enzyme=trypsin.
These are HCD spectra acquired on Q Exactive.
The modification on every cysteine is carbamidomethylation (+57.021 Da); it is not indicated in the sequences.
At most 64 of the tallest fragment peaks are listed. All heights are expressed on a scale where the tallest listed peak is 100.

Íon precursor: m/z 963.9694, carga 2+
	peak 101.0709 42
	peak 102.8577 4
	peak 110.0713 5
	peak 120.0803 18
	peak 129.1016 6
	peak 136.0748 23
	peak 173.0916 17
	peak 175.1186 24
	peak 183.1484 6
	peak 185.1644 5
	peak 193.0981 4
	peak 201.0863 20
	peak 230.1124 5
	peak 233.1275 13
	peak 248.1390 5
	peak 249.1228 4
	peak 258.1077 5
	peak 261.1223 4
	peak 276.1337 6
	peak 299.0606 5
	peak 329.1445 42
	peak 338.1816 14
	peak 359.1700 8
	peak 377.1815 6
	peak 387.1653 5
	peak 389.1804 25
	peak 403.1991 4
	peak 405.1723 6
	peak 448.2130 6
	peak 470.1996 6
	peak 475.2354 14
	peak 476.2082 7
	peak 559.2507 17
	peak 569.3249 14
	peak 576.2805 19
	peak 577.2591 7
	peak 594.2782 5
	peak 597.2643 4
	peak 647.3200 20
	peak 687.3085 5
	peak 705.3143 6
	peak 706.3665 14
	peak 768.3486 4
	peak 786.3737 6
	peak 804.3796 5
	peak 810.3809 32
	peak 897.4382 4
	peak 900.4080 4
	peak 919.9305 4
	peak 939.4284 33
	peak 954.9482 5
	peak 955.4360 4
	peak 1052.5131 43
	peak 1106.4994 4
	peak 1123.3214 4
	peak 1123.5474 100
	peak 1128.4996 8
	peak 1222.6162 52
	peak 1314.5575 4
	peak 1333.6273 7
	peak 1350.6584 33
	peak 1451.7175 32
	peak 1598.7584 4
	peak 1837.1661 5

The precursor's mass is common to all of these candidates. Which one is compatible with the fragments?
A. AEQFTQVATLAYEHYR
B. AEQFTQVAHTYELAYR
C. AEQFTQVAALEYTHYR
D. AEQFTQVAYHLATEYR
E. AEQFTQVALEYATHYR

Answer: E
Count of matched b and y ions: 14 for A, 13 for B, 15 for C, 13 for D and 18 for E.

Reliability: 0.99
Annotation: 175.1186 -> y1, 338.1816 -> y2, 475.2354 -> y3, 576.2805 -> y4, 647.3200 -> y5, 810.3809 -> y6, 939.4284 -> y7, 1052.5131 -> y8, 1123.5474 -> y9, 1222.6162 -> y10, 1350.6584 -> y11, 1451.7175 -> y12, 1598.7584 -> y13, 201.0863 -> b2, 329.1445 -> b3, 476.2082 -> b4, 577.2591 -> b5, 705.3143 -> b6, 804.3796 -> b7, 1106.4994 -> y9-NH3, 919.9305 -> y15-NH3 2+, 559.2507 -> b5-H2O, 687.3085 -> b6-H2O, 786.3737 -> b7-H2O, 1333.6273 -> b12-H2O, 173.0916 -> a2, 448.2130 -> a4, 954.9482 -> parent-H2O 2+, 955.4360 -> parent-NH3 2+, 230.1124 -> int TQ, 248.1390 -> int QF-CO, 249.1228 -> int FT, 258.1077 -> int EQ, 276.1337 -> int QF, 359.1700 -> int QFT-H2O, 377.1815 -> int QFT, 387.1653 -> int EQF-H2O, 405.1723 -> int EQF, 101.0709 -> immonium Q, 110.0713 -> immonium H, 120.0803 -> immonium F, 136.0748 -> immonium Y